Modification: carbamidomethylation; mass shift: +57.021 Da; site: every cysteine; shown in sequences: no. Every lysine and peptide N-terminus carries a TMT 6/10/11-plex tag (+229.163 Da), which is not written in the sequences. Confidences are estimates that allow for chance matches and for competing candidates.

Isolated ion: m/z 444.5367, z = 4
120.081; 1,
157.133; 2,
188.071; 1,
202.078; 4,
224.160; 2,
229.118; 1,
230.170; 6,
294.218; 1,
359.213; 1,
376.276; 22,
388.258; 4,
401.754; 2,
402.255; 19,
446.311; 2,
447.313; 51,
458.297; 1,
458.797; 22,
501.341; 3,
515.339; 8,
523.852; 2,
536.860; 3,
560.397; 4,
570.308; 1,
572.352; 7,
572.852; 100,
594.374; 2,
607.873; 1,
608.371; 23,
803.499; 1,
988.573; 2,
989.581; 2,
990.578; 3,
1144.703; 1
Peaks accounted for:
* 376.276 = y1 +K
* 447.313 = y2 +A
* 224.160 = y2^2+
* 560.397 = y3 +I
* 294.218 = b1^2+ +K
* 803.499 = b3 +SE
* 402.255 = b3^2+
* 458.797 = b4^2+ +L
* 515.339 = b5^2+ +I
* 1144.703 = b6 +D
* 572.852 = b6^2+
* 608.371 = b7^2+ +A
* 229.118 = internal-ID
* 230.170 = intact tag
Peptide: KSELIDAIAK
Match confidence: 99%
Modifications: only the fixed ones; Calculated mass: 1774.1173 Da; Error: +0.2 ppm; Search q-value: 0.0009; Peptide ends: one end was not made by the enzyme

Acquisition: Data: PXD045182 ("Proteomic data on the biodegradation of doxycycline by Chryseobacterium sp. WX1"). The sample was prepared from Chryseobacterium sp. P567. Sample details: strain: WX1; material: cells; time: 24 h; medium: doxycycline degradation medium. Proteins were proteolysed with trypsin. The spectra come from Orbitrap Exploris 480, and fragmentation was by HCD.